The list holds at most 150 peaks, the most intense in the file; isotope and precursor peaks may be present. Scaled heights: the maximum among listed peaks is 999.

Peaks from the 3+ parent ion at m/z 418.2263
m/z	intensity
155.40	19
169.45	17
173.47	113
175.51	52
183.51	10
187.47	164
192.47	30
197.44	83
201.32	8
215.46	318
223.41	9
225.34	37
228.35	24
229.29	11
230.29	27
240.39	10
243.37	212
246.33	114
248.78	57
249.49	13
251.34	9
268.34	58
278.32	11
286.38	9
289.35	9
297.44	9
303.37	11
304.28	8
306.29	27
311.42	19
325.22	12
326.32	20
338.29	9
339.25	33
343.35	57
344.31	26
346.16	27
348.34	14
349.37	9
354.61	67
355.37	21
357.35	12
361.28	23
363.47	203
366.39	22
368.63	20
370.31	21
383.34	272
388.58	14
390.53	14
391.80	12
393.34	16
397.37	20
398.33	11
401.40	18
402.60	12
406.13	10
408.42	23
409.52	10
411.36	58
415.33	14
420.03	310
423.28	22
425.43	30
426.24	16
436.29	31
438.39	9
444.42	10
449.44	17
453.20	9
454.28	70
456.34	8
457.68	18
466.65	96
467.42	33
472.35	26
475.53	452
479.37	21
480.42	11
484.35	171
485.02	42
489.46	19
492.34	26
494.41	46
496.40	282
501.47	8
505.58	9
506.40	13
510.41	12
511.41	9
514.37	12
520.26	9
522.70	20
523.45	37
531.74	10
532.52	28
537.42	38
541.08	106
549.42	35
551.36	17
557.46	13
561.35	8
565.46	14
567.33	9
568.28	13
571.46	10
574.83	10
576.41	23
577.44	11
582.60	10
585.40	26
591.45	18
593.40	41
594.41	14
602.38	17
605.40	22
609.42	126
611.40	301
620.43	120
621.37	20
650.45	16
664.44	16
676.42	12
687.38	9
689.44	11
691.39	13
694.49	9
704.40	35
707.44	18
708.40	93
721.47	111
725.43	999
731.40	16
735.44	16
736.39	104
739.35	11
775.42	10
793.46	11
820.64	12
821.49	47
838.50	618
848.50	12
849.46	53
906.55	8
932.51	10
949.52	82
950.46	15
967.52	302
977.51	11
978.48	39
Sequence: ATLEINDLHAR 0.99
Mods: none | Elemental formula: C53H89N17O18 | Theoretical neutral mass: 1251.6571 Da | Matched intensity: 51% | Bonds covered: 8 of 10 | Order not fixed by the main ion series: A1-T2, A10-R11
Assigned peaks:
246.33: y2
248.78: y4++
268.34: b3-H2O
306.29: y5++
363.47: y6++
383.34: y3
475.53: y8-H2O++
479.37: y4-NH3
484.35: y8++
496.40: y4
541.08: y9++
593.40: y5-H2O
594.41: y5-H2O 13C
611.40: y5
708.40: y6-NH3
725.43: y6
838.50: y7
949.52: y8-H2O
950.46: y8-H2O 13C
967.52: y8

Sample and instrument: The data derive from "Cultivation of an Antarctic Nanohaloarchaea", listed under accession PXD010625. The study cultivates the Antarctic nanohaloarchaeon Candidatus Nanohaloarchaeum antarcticus and shows it depends on the haloarchaeal host Halorubrum lacusprofundi. Proteomics of an enrichment co-culture rich in the nanohaloarchaeon assessed its metabolic pathways and the very large SPEARE protein. Protein from one culture was separated by gel electrophoresis into molecular-weight slices, and each slice was analysed. Peptides were produced with trypsin as the protease. Which instrument? Orbitrap Fusion Lumos. The fragment scans are low resolution (about ±0.5 m/z).